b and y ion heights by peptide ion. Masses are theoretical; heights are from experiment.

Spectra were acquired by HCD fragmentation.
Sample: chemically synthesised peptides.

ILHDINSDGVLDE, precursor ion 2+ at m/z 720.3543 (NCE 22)
(148.060 21) [y1]
(227.175 1) [b2]
(263.087 100) [y2]
(364.234 3) [b3]
(376.171 64) [y3]
(454.727 1) [b8++]
(475.240 3) [y4]
(479.261 3) [b4]
(483.238 12) [b9++]
(532.261 5) [y5]
(532.772 40) [b10++]
(589.314 22) [b11++]
(592.345 9) [b5]
(646.828 39) [b12++]
(706.388 8) [b6]
(734.320 3) [y7]
(793.420 5) [b7]
(848.363 2) [y8]
(908.447 10) [b8]
(961.447 1) [y9]
(965.469 21) [b9]
(1064.537 78) [b10]
(1177.621 40) [b11]
(1213.533 1) [y11]
(1292.648 6) [b12]

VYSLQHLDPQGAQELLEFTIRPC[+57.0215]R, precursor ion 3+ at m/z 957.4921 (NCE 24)
(175.119 13) [y1]
(263.139 14) [b2]
(350.171 13) [b3]
(463.255 9) [b4]
(475.255 12) [y7++]
(591.301 24) [b10++]
(591.314 24) [b5]
(728.373 43) [b6]
(841.457 76) [b7]
(845.441 13) [y14++]
(956.484 86) [b8]
(1015.510 100) [y17++]
(1072.052 64) [y18++]
(1078.546 7) [y8]
(1140.581 96) [y19++]
(1142.086 15) [b20++]
(1204.611 25) [y20++]
(1309.654 9) [b12]

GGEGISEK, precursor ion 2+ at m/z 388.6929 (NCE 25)
(115.050 26) [b2]
(147.113 20) [y1]
(238.639 1) [y4++]
(244.093 10) [b3]
(276.155 9) [y2]
(301.114 6) [b4]
(331.671 2) [y6++]
(360.182 6) [y7++]
(363.187 53) [y3]
(414.198 2) [b5]
(476.271 12) [y4]
(533.293 100) [y5]
(662.336 29) [y6]
(719.357 2) [y7]

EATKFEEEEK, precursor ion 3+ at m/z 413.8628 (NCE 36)
(147.113 98) [y1]
(201.087 4) [b2]
(276.155 81) [y2]
(405.198 25) [y3]
(469.727 17) [y7++]
(534.241 56) [y4]
(663.283 38) [y5]
(810.352 100) [y6]
(938.447 6) [y7]

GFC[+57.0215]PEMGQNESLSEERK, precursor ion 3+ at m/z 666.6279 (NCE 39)
(147.113 64) [y1]
(205.097 40) [b2]
(303.214 24) [y2]
(365.128 15) [b3]
(432.257 39) [y3]
(561.299 16) [y4]
(648.331 100) [y5]
(704.330 11) [y12++]
(761.415 32) [y6]
(817.378 15) [y14++]
(848.447 73) [y7]
(977.490 28) [y8]
(1091.533 53) [y9]
(1219.591 15) [y10]
(1276.613 49) [y11]
(1407.653 19) [y12]
(1536.696 15) [y13]

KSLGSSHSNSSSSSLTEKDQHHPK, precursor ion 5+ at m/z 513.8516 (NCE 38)
(147.113 14) [y1]
(216.134 7) [b2]
(244.166 100) [y2]
(323.675 1) [y5++]
(329.161 1) [b10+++]
(329.218 3) [b3]
(349.185 6) [b7++]
(373.856 3) [y9+++]
(381.224 20) [y3]
(386.240 2) [b4]
(392.701 7) [b8++]
(411.551 1) [y10+++]
(416.193 1) [b13+++]
(445.236 18) [y7++]
(449.723 28) [b9++]
(473.272 1) [b5]
(493.239 30) [b10++]
(509.757 14) [y8++]
(518.283 7) [y4]
(536.755 9) [b11++]
(560.281 69) [y9++]
(580.271 7) [b12++]
(616.823 21) [y10++]
(623.787 3) [b13++]
(660.339 16) [y11++]
(667.303 2) [b14++]
(683.322 2) [b20+++]
(697.363 7) [b7]
(703.855 9) [y12++]
(746.344 1) [y21+++]
(747.371 4) [y13++]
(761.369 18) [y6]
(784.395 3) [b8]
(834.403 2) [y15++]
(889.464 12) [y7]
(891.424 1) [y16++]
(898.438 2) [b9]
(1018.506 5) [y8]
(1072.502 1) [b11]
(1119.554 6) [y9]